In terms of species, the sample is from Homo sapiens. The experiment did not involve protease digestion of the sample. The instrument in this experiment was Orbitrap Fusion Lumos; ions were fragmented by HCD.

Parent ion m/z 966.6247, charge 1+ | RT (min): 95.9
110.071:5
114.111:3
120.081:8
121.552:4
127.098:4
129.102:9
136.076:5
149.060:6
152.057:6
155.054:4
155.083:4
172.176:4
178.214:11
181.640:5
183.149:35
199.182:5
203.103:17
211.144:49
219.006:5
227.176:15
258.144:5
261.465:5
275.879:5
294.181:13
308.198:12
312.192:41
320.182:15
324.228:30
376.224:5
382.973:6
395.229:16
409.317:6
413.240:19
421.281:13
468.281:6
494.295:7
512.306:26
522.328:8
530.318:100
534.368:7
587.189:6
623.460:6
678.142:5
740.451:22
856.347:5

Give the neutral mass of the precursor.
The m/z less the proton mass (1.00728), all multiplied by 1, is 965.617 Da.

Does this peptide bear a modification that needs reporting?
None to report.

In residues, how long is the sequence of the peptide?
Number of residues: 9.

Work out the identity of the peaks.
320.182 y3 +TTV; 530.318 y5 +PL; 740.451 y7 +PL; 227.176 b2 +LL; 324.228 b3 +P; 534.368 b5 +LP; 512.306 y5-H2O; 199.182 a2; 294.181 int PLT-H2O; 308.198 int PLP; 312.192 int PLT; 413.240 int PLTT; 421.281 int LPLP; 522.328 int PLPLT

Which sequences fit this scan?
LLPLPLTTV - 98%

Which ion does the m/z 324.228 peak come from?
The annotation at m/z 324.228 is b3, which stands for the first 3 residues (LLP), charge 1+.

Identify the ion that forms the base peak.
m/z: 530.318 | Ion: y5 | Description: the last 5 residues (PLTTV), charge 1+